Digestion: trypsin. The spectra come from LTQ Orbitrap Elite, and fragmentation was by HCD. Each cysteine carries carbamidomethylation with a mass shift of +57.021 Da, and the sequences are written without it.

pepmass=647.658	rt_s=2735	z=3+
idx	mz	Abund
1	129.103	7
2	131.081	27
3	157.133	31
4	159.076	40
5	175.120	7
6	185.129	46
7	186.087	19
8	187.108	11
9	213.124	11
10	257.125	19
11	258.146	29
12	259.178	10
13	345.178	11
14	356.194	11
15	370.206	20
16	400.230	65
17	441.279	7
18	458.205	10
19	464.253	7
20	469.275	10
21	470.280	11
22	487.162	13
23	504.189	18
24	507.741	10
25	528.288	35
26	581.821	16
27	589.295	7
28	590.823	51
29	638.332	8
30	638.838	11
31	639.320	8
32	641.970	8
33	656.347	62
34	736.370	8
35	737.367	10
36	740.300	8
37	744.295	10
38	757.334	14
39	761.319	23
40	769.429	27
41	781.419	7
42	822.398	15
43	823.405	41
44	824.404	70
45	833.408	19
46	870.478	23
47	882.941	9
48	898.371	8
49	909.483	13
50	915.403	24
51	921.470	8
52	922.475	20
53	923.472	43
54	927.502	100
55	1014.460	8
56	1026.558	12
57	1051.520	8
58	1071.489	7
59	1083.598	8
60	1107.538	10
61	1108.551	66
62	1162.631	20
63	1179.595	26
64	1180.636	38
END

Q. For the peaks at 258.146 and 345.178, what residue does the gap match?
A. With a residue mass of 87.032, serine (S) matches the gap of 87.032.

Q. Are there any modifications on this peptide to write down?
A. No, none to report.

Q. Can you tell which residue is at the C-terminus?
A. Arginine, R.

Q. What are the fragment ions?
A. y1 +R 175.120 | y3 +PQ 400.230 | y4 +Q 528.288 | y5 +Q 656.347 | y6 +L 769.429 | y7 +T 870.478 | y8 +G 927.502 | y8 2+ 464.253 | y9 +V 1026.558 | y10 +G 1083.598 | y11 +P 1180.636 | y11 2+ 590.823 | b2 +SA 159.076 | b3 +V 258.146 | b4 +S 345.178 | b8 761.319 | b10 +PG 915.403 | b11 +V 1014.460 | b12 +G 1071.489 | y5-NH3 639.320 | y8-H2O 909.483 | y11-H2O 1162.631 | y11-H2O 2+ 581.821 | y12-H2O 2+ 638.838 | y16-H2O 2+ 833.408 | y17-H2O 2+ 882.941 | b8-NH3 744.295 | b10-NH3 898.371 | a2 131.081 | internal-VS 187.108 | internal-QQ 257.125 | internal-LQQ 370.206

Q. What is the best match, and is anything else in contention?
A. SAVSGNMNPGVGTLQQPQR
Est. probability: 99%

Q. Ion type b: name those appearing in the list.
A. b2, b3, b4, b8, b10, b11 and b12.

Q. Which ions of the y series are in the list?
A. y1, y3, y4, y5, y6, y7, y8, y9, y10 and y11.

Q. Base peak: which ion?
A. It is y8 at m/z 927.502: the last 8 residues (GTLQQPQR), charge 1+.

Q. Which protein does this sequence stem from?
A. GYF domain-containing protein mpd2 (mpd2, O36025), residues 202 to 220.